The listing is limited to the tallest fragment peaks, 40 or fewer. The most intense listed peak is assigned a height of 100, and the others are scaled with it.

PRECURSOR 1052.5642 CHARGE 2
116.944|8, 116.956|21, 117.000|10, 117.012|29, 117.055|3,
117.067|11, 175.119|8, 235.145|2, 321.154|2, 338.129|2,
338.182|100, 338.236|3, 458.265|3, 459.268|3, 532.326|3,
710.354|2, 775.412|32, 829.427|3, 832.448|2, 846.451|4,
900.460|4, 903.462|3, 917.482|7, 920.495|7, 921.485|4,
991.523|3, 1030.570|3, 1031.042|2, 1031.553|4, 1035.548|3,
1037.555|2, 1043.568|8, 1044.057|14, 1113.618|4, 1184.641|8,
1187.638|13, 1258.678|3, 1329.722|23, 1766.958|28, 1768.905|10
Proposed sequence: YVIRQDAAPVAPISGIDYR
Match probability: 0.99
Other candidates: none
Formula: C95H150N26O28
Mass error: +1.2 ppm
Share of listed intensity explained: 71%
Bonds covered: 10 of 18
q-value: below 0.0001
Taxon: Akkermansia muciniphila
Measured neutral mass: 2103.114 Da
Identified fragments: 175.119 y1 | 235.145 a2 | 321.154 y2-17 | 338.182 y2 | 532.326 b4 | 710.354 y6 | 775.412 b6 | 829.427 b7-17 | 846.451 b7 | 900.460 b8-17 | 903.462 y8-17 | 917.482 b8 | 920.495 y8 | 921.485 y17^2+ | 991.523 y9 | 1043.568 precursor-18^2+ | 1044.057 precursor-17^2+ | 1113.618 b10 | 1184.641 b11 | 1187.638 y11 | 1258.678 y12 | 1329.722 y13 | 1766.958 b17

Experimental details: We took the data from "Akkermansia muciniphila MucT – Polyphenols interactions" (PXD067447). Material from Akkermansia muciniphila ATCC BAA-835 was analysed. Sample details: strain: MucT (ATCC BAA-835); material: cells; medium: basal medium; treatment: vehicle control; time: 12 h. The digestion used trypsin. The fragmentation method was HCD, and the measurements were made on Orbitrap Exploris 480.